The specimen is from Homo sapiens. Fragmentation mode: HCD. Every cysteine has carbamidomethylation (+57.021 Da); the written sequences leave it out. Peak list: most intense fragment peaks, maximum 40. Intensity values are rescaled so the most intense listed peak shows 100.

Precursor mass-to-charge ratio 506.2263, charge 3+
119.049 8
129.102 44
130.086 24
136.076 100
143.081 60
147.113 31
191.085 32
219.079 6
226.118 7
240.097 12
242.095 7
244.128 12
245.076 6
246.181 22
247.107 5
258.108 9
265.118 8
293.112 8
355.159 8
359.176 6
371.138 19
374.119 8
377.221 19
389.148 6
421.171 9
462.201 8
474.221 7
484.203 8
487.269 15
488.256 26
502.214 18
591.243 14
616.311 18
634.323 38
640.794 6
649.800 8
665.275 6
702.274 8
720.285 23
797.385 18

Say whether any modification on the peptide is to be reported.
The answer is no.

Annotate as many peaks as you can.
| m/z | ion |
|---|---|
| 147.113 | y(1)+ +K |
| 246.181 | y(2)+ +V |
| 377.221 | y(3)+ +M |
| 634.323 | y(5)+ +EQ |
| 797.385 | y(6)+ +Y |
| 649.800 | y(10)++ |
| 219.079 | b(2)+ +SM |
| 462.201 | b(4)+ +KD |
| 591.243 | b(5)+ +E |
| 720.285 | b(6)+ +E |
| 129.102 | y(1)-H2O+ |
| 130.086 | y(1)-NH3+ |
| 487.269 | y(4)-H2O+ |
| 488.256 | y(4)-NH3+ |
| 616.311 | y(5)-H2O+ |
| 640.794 | y(10)-H2O++ |
| 702.274 | b(6)-H2O+ |
| 191.085 | a(2)+ |
| 240.097 | int. EQ-H2O |
| 244.128 | int. KD |
| 245.076 | int. DE |
| 258.108 | int. EQ |
| 265.118 | int. EY-CO |
| 293.112 | int. EY |
| 359.176 | int. QMV |
| 371.138 | int. EQM-H2O |
| 374.119 | int. DEE |
| 389.148 | int. EQM |
| 421.171 | int. YEQ |
| 502.214 | int. KDEE |
| 136.076 | Imm-Y |

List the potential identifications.
SMKDEEYEQMVK
Probability correct: 0.99

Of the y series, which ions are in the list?
y1, y2, y3, y5, y6 and y10.

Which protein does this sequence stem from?
NF-kappa-B inhibitor alpha (NFKBIA, P25963), residues 36 to 47.

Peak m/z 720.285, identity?
m/z 720.285 is labelled b(6)+, which refers to the first 6 residues (SMKDEE), charge 1+.